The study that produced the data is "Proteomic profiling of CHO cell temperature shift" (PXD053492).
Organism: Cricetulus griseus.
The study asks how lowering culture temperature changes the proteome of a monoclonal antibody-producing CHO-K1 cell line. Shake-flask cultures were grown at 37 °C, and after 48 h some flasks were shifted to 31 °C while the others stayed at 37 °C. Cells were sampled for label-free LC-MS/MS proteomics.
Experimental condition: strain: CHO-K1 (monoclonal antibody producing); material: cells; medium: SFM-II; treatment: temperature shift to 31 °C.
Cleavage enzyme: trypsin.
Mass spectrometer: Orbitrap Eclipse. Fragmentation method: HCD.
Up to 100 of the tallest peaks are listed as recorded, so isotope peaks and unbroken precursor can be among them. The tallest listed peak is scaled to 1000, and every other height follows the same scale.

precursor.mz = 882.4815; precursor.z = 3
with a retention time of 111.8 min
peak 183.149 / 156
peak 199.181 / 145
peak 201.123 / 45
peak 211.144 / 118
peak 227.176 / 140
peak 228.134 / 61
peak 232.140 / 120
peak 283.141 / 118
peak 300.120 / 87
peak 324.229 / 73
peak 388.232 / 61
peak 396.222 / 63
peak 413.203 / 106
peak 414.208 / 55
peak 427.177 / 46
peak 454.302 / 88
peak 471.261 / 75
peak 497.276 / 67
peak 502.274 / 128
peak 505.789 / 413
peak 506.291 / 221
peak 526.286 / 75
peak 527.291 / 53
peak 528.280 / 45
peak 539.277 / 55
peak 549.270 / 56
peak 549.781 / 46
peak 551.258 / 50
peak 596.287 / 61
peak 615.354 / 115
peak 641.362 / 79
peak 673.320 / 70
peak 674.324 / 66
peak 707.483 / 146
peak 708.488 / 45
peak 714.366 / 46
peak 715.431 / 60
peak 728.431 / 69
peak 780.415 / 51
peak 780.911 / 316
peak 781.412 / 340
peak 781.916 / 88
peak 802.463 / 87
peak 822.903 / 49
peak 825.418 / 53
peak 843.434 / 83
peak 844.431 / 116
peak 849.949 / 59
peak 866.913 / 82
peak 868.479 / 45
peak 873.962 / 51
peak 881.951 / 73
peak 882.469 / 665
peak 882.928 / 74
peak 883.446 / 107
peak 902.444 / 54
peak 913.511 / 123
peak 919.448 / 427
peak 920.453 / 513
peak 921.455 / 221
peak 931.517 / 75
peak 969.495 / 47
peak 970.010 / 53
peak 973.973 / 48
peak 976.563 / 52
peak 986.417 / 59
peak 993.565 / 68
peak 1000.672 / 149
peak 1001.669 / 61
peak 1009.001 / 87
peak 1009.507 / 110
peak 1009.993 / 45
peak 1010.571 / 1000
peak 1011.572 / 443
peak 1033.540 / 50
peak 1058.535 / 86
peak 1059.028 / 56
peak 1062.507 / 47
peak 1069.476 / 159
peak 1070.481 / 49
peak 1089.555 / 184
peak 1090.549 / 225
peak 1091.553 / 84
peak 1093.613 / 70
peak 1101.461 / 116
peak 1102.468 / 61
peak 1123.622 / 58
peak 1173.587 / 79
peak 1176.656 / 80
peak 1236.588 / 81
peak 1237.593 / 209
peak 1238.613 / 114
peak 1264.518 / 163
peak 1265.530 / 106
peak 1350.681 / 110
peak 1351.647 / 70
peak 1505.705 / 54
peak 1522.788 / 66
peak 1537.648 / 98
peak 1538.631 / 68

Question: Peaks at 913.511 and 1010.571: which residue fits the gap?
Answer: Between the peaks lies a gap of 97.060, matching proline (P), for which the residue mass is 97.053.

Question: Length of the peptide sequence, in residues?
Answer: Its length is 25 residues.

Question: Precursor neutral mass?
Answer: First m/z − 1.00728, then × 3: 2644.423 Da.

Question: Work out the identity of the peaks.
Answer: 232.140 y2; 388.232 y4; 502.274 y5; 615.354 y6; 728.431 y7; 913.511 y9; 1010.571 y10; 505.789 y10^2; 227.176 b2; 454.302 b4; 1093.613 b10; 1522.788 b14; 993.565 y10-NH3; 497.276 y10-NH3^2; 1350.681 y13-NH3; 199.181 a2; 283.141 PGQ internal; 396.222 IPGQ internal; 506.291 y10^2 iso1; 1011.572 y10 iso1

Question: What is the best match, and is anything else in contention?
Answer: LLVQPIQEATGQEDIPGQLINGVGR 0.99

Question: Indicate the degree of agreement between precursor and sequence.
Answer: The calculated value is m/z 882.4801, and the resulting error is +1.6 ppm.